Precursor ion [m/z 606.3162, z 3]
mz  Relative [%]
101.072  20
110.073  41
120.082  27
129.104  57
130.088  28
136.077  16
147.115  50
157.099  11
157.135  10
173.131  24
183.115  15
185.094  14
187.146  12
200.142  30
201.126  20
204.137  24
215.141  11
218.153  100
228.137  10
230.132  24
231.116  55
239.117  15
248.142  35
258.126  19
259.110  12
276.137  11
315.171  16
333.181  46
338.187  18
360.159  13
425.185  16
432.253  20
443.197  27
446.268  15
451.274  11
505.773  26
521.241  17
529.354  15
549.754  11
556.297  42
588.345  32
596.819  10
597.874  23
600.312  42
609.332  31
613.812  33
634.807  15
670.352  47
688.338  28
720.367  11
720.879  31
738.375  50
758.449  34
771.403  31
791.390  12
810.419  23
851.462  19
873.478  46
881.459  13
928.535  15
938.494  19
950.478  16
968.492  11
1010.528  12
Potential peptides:
1) QFTTLDTHDGIGVVDAK [near certain, 99%]
PTMs: none
Formula: C79H125N21O28
Calculated mass: 1815.9003 Da
Intensity explained: 66%
Bonds covered: 13 of 16
Measured neutral mass: 1815.927 Da
Order taken from the database: Q1-F2, G10-I11, G12-V13
Fragment ions: a1 101.072, imm(H) 110.073, imm(F) 120.082, y1-H2O 129.104, y1-NH3 130.088, y1 147.115, internal-GV 157.099, internal-TL-CO 187.146, y2-H2O 200.142, y2-NH3 201.126, internal-TL 215.141, y2 218.153, internal-GIG 228.137, internal-TH 239.117, a2 248.142, b2-H2O 258.126, b2-NH3 259.110, b2 276.137, y3-H2O 315.171, y3 333.181, b3-NH3 360.159, y4 432.253, y10²⁺ 505.773, b9-H2O²⁺ 521.241, b10-H2O²⁺ 549.754, y11²⁺ 556.297, y6 588.345, prec-H2O³⁺ 600.312, y12²⁺ 613.812, b12-H2O²⁺ 634.807, y13²⁺ 670.352, b6-H2O 688.338, y14²⁺ 720.879, y8 758.449, y15²⁺ 771.403, b15-H2O²⁺ 791.390, y9 873.478
Apparently also in the isolation window: LSHISTGGGASLEYLEGK/3 at m/z 606.99, with y2 204.137, b3 338.187, y4 446.268, b4 451.274, y5 609.332, y6 738.375, b9 810.419, y7 851.462, b10 881.459, y8 938.494, b11 968.492

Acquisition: Sample conditions: material: bacterial cells; medium: meat simulation medium; time: exponential growth phase. Cleaved with trypsin. Instrument = Q Exactive HF-X; fragmentation = HCD.